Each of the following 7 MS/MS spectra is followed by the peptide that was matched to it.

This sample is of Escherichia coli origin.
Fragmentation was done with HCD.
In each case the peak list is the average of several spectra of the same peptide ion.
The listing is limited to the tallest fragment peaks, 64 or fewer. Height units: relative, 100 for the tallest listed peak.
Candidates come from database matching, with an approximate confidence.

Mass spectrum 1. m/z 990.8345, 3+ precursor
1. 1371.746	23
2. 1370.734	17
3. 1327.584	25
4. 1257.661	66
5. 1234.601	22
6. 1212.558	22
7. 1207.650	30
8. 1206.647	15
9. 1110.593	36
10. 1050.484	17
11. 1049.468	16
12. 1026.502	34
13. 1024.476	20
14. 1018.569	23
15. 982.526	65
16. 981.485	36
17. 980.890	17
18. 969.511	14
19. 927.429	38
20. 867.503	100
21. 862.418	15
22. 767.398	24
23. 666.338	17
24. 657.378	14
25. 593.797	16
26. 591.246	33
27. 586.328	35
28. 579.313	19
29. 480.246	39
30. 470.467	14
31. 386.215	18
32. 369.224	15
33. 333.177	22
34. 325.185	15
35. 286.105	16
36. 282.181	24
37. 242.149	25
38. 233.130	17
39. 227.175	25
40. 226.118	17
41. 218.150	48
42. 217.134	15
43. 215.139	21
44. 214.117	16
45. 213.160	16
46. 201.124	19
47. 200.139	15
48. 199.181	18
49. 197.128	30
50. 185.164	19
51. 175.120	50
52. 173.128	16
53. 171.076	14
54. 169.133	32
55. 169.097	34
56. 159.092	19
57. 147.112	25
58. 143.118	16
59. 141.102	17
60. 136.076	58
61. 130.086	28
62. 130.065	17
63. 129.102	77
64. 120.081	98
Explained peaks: F immonium (120.081); W immonium (159.092); y_1 (175.120); PLA internal (282.181); LNP internal (325.185); y_3 (386.215); y_5 (586.328); y_6 (657.378); y_8 (867.503); prec-CH4SO³⁺ (969.511); y_9 (982.526); y_10 (1110.593); b_10 (1212.558); y_11 (1257.661); y_12 (1370.734); y_12 isotope (1371.746)
Match: PDEWRAVRSDIQM[+15.9949]IFQDPLASLNPR
How sure: good, 85%
Next best: anything else (speculative, 15%)
Modifications: oxidation on M13
Calculated monoisotopic mass: 2969.4818 Da
From protein: Oligopeptide transport ATP-binding protein OppF (oppF, P77737)

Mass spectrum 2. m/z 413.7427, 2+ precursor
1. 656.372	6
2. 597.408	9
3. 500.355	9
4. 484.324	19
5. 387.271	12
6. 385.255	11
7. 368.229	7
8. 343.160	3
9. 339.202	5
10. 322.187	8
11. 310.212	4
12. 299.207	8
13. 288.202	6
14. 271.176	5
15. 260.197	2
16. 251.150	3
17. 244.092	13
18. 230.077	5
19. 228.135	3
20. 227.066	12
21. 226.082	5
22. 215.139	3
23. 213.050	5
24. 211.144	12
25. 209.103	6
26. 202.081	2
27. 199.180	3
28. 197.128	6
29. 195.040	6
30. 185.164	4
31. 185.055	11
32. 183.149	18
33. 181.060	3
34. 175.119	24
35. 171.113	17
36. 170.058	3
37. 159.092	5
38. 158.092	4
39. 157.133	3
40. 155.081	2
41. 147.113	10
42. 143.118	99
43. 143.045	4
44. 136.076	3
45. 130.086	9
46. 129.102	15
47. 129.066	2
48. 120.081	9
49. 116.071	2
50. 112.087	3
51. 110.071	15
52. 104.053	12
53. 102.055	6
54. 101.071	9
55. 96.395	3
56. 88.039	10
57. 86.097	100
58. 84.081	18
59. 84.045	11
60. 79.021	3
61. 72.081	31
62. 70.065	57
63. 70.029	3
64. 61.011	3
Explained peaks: P immonium (70.065); V immonium (72.081); L/I immonium (86.097); D immonium (88.039); R-NH3 immonium (112.087); a_2 (143.118); y_1-NH3 (158.092); b_2 (171.113); y_1 (175.119); PI-CO internal (183.149); VP internal (197.128); PI internal (211.144); b_3 (228.135); y_2-NH3 (271.176); y_2 (288.202); VPI internal (310.212); b_4 (343.160); y_3-NH3 (368.229); y_3 (385.255); y_4 (484.324); y_6 (656.372)
Match: GLGDVPIR
How sure: firm, 99%
Modifications: none
Calculated monoisotopic mass: 825.4709 Da

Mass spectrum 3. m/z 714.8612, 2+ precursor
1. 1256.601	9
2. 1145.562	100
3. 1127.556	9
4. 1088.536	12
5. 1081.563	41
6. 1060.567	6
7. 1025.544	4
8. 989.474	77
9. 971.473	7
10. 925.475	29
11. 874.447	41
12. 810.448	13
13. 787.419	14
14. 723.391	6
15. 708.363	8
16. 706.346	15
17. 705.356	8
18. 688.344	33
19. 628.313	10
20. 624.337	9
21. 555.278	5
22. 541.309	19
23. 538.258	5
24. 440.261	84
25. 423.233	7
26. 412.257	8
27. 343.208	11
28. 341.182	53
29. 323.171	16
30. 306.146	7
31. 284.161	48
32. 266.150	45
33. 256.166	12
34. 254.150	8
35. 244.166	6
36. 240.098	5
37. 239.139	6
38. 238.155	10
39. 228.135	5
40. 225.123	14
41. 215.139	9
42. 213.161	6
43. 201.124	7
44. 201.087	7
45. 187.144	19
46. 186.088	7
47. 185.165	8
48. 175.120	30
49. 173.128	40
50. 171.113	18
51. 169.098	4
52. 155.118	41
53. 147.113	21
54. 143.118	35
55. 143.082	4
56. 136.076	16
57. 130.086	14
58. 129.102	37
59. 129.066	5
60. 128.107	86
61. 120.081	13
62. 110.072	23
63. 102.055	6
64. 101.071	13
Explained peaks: Q immonium (101.071); a_1 (128.107); PA internal (169.098); y_1 (175.120); QG internal (186.088); a_2 (256.166); b_2-H2O (266.150); b_2 (284.161); b_3-H2O (323.171); b_3 (341.182); y_3 (343.208); y_5 (541.309); b_5 (555.278); y_12-H2O²⁺ (628.313); y_6 (688.344); prec-NH3²⁺ (706.346); y_7 (787.419); y_8-CH4SO (810.448); y_8 (874.447); y_9-CH4SO (925.475); y_11-CH4SO (1081.563); y_10 (1088.536); y_11-H2O (1127.556); y_11 (1145.562); y_12-NH3 (1256.601)
Match: [+42.0106]-LQGVDSVM[+15.9949]TPPAR
How sure: firm, 99%
Modifications: acetylation on the N-terminus and oxidation on M8
Calculated monoisotopic mass: 1427.7079 Da

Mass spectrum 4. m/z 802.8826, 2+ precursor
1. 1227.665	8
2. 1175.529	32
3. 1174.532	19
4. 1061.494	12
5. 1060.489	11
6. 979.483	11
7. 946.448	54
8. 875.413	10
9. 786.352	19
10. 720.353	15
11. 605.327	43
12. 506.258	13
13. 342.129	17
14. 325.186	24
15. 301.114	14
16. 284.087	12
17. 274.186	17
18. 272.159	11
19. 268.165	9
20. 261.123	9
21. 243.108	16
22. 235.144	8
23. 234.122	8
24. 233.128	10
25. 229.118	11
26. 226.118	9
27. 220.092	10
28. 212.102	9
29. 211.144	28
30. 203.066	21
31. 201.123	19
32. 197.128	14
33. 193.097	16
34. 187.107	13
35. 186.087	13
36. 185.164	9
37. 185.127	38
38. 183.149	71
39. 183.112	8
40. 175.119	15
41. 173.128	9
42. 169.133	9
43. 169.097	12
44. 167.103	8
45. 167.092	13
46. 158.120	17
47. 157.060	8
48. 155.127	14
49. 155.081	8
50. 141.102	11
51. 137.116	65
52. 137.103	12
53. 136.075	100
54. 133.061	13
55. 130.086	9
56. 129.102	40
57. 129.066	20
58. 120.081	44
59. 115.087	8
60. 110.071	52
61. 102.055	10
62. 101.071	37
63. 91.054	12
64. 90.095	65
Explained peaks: E immonium (102.055); Y immonium (136.075); y_1 (185.127); a_2 (193.097); y_2 (272.159); PIN internal (325.186); PED internal (342.129); y_4 (506.258); y_5 (605.327); y_6 (720.353); y_8 (946.448); y_9 (1060.489); y_9 isotope (1061.494); y_10 (1174.532)
Match: GYPINNPEDVAYSR[+10.0083]
How sure: firm, 99%
Modifications: a heavy SILAC label on R14
Calculated monoisotopic mass: 1603.7506 Da
From protein: Periplasmic murein peptide-binding protein MppA (mppA, P77348)

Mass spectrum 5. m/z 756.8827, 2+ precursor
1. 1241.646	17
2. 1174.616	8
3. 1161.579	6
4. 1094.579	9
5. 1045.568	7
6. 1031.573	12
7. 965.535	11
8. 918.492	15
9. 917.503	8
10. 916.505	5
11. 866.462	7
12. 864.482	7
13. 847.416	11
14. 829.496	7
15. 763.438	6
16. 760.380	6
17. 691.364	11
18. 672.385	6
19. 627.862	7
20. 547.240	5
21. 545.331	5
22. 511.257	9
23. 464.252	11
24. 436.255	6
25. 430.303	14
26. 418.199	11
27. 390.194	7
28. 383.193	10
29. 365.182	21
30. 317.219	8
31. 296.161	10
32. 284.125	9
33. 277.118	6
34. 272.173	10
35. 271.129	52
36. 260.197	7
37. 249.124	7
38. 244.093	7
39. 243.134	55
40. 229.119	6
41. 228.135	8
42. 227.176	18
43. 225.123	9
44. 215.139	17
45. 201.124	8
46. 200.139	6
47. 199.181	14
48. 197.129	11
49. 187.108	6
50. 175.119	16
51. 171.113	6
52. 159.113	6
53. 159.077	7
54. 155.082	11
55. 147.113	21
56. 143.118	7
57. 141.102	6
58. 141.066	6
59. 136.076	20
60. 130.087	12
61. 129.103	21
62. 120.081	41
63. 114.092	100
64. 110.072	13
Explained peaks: F immonium (120.081); y_1-H2O (129.103); y_1-NH3 (130.087); y_1 (147.113); y_2 (260.197); y_3 (317.219); y_4 (430.303); y_5 (545.331); y_7 (763.438); y_8 (864.482); y_9 (965.535); y_10 (1094.579); y_11 (1241.646)
Match: [+71.0371]-AEFETTFADLGLK
How sure: firm, 99%
Modifications: propionamide on the N-terminus
Calculated monoisotopic mass: 1511.7508 Da
From protein: ATP-dependent RNA helicase DeaD (deaD, P0A9P6)

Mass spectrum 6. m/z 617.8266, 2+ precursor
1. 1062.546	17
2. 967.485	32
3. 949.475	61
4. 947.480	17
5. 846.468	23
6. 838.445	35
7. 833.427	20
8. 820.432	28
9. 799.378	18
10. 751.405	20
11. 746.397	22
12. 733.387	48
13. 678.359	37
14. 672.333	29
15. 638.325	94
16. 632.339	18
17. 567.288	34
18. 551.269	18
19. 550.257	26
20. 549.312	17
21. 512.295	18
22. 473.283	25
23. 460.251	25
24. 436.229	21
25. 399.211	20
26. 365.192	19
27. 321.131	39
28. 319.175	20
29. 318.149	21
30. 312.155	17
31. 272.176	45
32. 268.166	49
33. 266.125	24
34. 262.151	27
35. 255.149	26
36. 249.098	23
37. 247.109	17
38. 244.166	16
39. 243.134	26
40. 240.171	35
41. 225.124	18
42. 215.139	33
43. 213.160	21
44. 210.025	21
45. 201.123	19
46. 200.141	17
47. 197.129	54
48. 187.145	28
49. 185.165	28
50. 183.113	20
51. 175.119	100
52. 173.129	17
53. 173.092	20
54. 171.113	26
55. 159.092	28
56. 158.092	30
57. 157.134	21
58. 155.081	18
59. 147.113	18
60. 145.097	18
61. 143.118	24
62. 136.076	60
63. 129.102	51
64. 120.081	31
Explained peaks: a_2 (143.118); y_1-NH3 (158.092); b_2 (171.113); y_1 (175.119); b_3 (318.149); y_6 (632.339); y_7 (733.387); y_8 (846.468)
Match: AVM[+15.9949]ALTALASDR
How sure: firm, 99%
Modifications: oxidation on M3
Calculated monoisotopic mass: 1233.6387 Da
From protein: Esterase YbfF (ybfF, P75736)

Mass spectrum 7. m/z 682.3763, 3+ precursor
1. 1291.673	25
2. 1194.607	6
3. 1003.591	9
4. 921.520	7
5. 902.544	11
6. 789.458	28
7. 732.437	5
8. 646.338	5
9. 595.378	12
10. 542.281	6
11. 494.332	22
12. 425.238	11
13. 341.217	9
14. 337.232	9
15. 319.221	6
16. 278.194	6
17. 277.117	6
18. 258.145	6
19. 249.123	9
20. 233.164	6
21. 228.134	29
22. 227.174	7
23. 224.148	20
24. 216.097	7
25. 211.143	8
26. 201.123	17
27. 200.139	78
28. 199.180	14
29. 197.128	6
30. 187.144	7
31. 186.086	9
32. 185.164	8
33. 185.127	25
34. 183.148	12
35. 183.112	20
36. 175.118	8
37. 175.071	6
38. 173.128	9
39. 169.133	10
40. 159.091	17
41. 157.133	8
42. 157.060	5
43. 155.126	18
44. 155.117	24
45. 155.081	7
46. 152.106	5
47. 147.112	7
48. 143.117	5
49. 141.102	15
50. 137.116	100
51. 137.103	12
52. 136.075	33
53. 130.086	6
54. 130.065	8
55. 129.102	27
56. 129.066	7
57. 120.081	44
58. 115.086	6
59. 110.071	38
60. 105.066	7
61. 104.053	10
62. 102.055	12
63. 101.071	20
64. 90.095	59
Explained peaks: E immonium (102.055); H immonium (110.071); F immonium (120.081); y_1 (185.127); b_2 (224.148); b_3-H2O (319.221); b_3 (337.232); y_4 (494.332); y_5 (595.378); y_6 (732.437); y_7 (789.458); y_8 (902.544); y_9 (1003.591)
Match: SK[+8.0142]IFEDNSLTIGHTPLVR[+10.0083]
How sure: firm, 99%
Modifications: a heavy SILAC label on K2 and a heavy SILAC label on R18
Calculated monoisotopic mass: 2044.1072 Da
From protein: Cysteine synthase A (cysK, P0ABK5)